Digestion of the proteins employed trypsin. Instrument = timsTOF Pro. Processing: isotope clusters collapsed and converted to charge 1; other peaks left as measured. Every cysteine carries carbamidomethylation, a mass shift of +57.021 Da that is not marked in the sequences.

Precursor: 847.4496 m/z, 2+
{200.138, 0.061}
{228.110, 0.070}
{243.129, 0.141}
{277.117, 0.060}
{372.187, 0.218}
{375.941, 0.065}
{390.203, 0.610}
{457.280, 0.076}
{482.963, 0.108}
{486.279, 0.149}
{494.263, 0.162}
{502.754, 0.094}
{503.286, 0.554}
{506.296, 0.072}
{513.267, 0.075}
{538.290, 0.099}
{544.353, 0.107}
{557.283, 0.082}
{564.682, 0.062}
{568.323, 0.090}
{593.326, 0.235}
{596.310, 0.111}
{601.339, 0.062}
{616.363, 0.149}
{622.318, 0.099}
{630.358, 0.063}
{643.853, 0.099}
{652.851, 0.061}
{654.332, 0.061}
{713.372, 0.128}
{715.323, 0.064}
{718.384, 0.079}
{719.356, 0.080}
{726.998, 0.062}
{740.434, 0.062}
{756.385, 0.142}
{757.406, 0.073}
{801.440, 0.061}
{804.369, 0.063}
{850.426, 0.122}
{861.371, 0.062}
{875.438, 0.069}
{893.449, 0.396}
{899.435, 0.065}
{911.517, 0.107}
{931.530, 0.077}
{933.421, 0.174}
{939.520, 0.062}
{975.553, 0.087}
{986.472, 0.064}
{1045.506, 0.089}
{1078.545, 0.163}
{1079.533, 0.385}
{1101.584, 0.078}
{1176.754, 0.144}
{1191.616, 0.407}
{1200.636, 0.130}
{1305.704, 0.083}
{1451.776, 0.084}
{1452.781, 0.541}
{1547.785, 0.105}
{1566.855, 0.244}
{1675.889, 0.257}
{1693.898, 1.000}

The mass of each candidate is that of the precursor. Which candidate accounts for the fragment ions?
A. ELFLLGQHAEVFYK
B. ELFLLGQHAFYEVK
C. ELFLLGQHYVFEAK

Choose C, ELFLLGQHYVFEAK.

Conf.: 99%
Peak labels: {"y2-18": 200.138, "int(FE)": 277.117, "b3-18": 372.187, "b3": 390.203, "y4": 494.263, "y8-17^2": 502.754, "b4": 503.286, "y5": 593.326, "y10^2": 596.310, "b5": 616.363, "y11-18^2": 643.853, "y11^2": 652.851, "y6": 756.385, "b7": 801.440, "y7-18": 875.438, "y7": 893.449, "y9": 1078.545, "b9": 1101.584, "y10": 1191.616, "b10": 1200.636, "y12": 1451.776, "b13": 1547.785, "precursor": 1693.898}